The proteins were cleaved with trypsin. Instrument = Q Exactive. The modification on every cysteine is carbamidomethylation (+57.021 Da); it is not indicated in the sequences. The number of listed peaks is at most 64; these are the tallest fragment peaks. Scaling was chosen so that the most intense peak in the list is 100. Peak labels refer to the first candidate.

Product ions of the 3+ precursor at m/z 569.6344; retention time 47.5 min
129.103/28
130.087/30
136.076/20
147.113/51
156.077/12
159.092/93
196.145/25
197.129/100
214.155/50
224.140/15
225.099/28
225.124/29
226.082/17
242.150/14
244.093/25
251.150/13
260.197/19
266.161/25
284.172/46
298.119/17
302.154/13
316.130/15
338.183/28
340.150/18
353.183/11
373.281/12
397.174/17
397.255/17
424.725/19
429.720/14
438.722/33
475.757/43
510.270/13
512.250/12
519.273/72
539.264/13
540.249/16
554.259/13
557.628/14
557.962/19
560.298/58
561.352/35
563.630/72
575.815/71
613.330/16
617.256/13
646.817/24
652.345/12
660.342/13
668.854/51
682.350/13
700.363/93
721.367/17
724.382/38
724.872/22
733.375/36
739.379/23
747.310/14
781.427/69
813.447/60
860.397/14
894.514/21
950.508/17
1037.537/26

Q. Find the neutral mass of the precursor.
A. Taking the proton mass 1.00728 off the m/z and then multiplying by 3 gives 1705.881 Da.

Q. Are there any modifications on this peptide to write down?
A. Modifications to report: none.

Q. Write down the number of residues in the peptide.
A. Peptide length = 14 residues.

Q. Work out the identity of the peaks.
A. 159.092 (imm W), 700.363 (y6+), 563.630 (p-H2O+++), 519.273 (y9++), 575.815 (y10++), 813.447 (y7+), 147.113 (y1+), 668.854 (y11++), 214.155 (a2+), 284.172 (y2+), 475.757 (y8++), 733.375 (y12++), 438.722 (b7-H2O++), 130.087 (y1-NH3+), 225.124 (b2-NH3+), 129.103 (y1-H2O+), 225.099 (int(SH)), 338.183 (int(LSH)), 1037.537 (y9+), 266.161 (y2-H2O+), 646.817 (b11-H2O++), 739.379 (b6-H2O+), 950.508 (y8+), 397.255 (y3+), 298.119 (int(EW-H2O)), 540.249 (b4-NH3+), 613.330 (y5+), 224.140 (b2-H2O+), 316.130 (int(EW)), 242.150 (b2+), 682.350 (y6-H2O+), 660.342 (y11-NH3++), 251.150 (int(HI)), 539.264 (b4-H2O+), 510.270 (y9-H2O++), 652.345 (b5-H2O+), 353.183 (b3-H2O+)

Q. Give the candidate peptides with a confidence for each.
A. QLEWLSHISSEIHK (confidence 0.99)

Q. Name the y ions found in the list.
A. y1, y2, y3, y5, y6, y7, y8, y9, y10, y11 and y12.

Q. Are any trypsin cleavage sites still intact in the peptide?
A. No site was missed.

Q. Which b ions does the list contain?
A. b2.

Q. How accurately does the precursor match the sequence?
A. m/z (calc) = 569.6335; error = +1.5 ppm.